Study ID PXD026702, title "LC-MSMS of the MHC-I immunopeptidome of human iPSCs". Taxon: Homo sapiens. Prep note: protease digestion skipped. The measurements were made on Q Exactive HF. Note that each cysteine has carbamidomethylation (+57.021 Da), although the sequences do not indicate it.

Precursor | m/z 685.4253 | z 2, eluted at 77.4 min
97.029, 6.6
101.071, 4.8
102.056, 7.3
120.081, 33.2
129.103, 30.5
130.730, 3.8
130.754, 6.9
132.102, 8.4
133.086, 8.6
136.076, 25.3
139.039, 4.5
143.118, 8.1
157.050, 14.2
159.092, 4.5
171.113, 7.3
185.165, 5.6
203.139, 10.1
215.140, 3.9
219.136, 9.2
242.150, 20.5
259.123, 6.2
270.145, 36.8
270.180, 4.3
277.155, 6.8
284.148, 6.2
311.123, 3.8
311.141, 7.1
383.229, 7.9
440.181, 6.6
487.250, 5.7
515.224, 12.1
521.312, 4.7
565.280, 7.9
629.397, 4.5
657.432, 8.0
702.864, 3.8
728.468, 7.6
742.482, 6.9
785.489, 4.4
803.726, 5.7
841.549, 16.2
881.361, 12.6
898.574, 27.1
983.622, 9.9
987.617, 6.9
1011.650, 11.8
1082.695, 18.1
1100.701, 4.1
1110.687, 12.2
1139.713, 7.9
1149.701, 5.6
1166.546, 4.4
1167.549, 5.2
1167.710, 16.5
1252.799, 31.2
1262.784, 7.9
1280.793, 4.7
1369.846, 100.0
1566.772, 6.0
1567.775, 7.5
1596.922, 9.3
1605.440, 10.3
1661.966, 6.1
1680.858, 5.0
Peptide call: [Acetyl]-AGVLKKTTGLVGLA
Match probability: 0.90
Error: +1.5 ppm; Explained intensity: 41%; Cleavages seen: 5 of 13; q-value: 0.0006; Protein match: NADH dehydrogenase [ubiquinone] 1 alpha subcomplex subunit 5 (NDUFA5, Q16718); Location: 2-15; Taxon: Homo sapiens; Residues the ladder does not order: A1-V3, K5-V11
Assignments: 1369.846 (precursor) | 270.145 (b3) | 1252.799 (a13) | 242.150 (a3) | 1082.695 (y11-H2O) | 1167.710 (b12) | 1110.687 (b11) | 203.139 (y2) | 383.229 (b4) | 1139.713 (a12) | 1262.784 (b13-H2O) | 987.617 (y10) | 1149.701 (b12-H2O) | 1280.793 (b13) | 270.180 (internal-GVL) | 1100.701 (y11)